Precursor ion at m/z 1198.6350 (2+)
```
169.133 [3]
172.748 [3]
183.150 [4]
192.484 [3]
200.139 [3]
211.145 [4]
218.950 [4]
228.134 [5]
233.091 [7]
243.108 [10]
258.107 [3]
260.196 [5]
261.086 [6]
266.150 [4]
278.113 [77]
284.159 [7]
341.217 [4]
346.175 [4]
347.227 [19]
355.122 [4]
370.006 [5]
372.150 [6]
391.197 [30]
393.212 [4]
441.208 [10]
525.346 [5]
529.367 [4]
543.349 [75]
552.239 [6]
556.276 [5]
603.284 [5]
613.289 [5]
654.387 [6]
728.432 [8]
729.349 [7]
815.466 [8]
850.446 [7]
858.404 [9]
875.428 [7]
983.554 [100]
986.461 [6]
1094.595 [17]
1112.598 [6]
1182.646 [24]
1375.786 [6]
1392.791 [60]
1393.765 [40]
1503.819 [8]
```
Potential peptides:
* YNILNQEQPLAQPASGQPVSLK via the M+1 peak, strong
Intensity explained: 81%
Protein: Cell surface A33 antigen (GPA33, Q99795)
Measured neutral mass: 2395.255 Da (M+1 peak)
Identified fragments: 983.55 y10; 278.11 b2; 543.35 y5; 1392.79 y14; 391.20 b3; 1182.65 y12; 347.23 y3; 1094.60 y11-NH3; 441.21 int PASGQ; 243.11 int NQ; 858.40 b7-NH3; 728.43 y7; 815.47 y8; 1503.82 y15-NH3; 729.35 b6-NH3; 875.43 b7; 284.16 int PVS; 372.15 int NQE; 986.46 b8-NH3; 261.09 b2-NH3; 654.39 y6-NH3; 525.35 y5-H2O; 228.13 int NI; 260.20 y2; 266.15 int PVS-H2O; 341.22 int NIL; 183.15 int PL-CO; 211.15 int PL; 258.11 int QE; 200.14 int NI-CO

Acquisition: The sample was sourced from Homo sapiens. Conditions of this sample: material: colon mucosa biopsy; clinical group: rheumatoid arthritis, gastrointestinal healthy; method: label-free LC-MS/MS, Q Exactive Plus, positive DDA. Cleaved with trypsin. Fragmentation: HCD.